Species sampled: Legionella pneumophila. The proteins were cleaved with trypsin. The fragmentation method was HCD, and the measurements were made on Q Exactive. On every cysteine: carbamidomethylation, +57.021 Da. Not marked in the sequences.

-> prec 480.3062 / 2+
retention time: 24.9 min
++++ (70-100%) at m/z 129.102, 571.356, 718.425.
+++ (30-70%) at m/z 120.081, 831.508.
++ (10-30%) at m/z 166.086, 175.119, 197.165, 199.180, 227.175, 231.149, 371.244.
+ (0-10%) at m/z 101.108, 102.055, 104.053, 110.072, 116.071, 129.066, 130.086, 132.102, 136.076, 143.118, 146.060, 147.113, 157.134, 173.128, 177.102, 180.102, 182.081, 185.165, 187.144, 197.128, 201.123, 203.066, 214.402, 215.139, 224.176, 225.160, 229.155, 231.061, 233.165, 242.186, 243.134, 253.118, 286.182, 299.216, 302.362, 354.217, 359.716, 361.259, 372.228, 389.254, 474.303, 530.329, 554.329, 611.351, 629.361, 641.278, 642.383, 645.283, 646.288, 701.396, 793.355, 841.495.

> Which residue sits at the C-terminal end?
R (arginine).

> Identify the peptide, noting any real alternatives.
KLFPSIVR
Match confidence: 99%

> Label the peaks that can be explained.
a1+ = 101.108, F immonium = 120.081, internal SI-CO = 173.128, y1+ = 175.119, internal SI = 201.123, b2-H2O+ = 224.176, b2-NH3+ = 225.160, b2+ = 242.186, y5++ = 286.182, y6++ = 359.716, a3+ = 361.259, b3-H2O+ = 371.244, b3-NH3+ = 372.228, b3+ = 389.254, y4+ = 474.303, y5-NH3+ = 554.329, y5+ = 571.356, y6-NH3+ = 701.396, y6+ = 718.425, y7+ = 831.508

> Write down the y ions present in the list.
y1, y4, y5, y6 and y7.

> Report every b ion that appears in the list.
b2 and b3.

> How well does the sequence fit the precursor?
Error in ppm: +1.5 (calculated m/z 480.3055).